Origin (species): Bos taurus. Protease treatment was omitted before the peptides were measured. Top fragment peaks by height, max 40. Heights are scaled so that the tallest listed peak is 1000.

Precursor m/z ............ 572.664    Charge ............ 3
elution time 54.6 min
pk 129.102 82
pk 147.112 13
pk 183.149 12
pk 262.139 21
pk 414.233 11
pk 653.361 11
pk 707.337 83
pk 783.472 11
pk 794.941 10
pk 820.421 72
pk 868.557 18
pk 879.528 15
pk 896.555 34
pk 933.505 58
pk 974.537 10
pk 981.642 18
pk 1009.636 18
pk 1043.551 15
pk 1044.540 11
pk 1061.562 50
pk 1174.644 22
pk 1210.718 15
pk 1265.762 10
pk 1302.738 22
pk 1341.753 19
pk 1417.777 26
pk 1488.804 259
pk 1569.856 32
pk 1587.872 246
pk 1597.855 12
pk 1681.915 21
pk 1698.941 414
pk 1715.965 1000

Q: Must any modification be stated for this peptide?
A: No, there is none to report.

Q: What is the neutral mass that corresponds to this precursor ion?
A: 1714.970 Da, obtained as 3 × (m/z − 1.00728).

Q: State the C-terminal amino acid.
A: Lysine (K)

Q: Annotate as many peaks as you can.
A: 147.112 is y1; 262.139 is y2; 707.337 is y6; 820.421 is y7; 933.505 is y8; 1061.562 is y9; 1174.644 is y10; 1302.738 is y11; 1417.777 is y12; 1488.804 is y13; 1587.872 is y14; 414.233 is b4; 783.472 is b7; 896.555 is b8; 1009.636 is b9; 1210.718 is b11; 1341.753 is b12; 1569.856 is b14; 129.102 is y1-H2O; 1043.551 is y9-H2O; 1044.540 is y9-NH3; 879.528 is b8-NH3; 868.557 is a8; 981.642 is a9; 1715.965 is p

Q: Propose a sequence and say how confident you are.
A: KVADKIQLISNMLDK
Estimated confidence: almost certain, 99%

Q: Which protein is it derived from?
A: Phosphoglycerate kinase 1 (PGK1, Q3T0P6), residues 216 to 230.

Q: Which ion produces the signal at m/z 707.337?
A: That's y6 at m/z 707.337, in other words the last 6 residues (SNMLDK), charge 1+.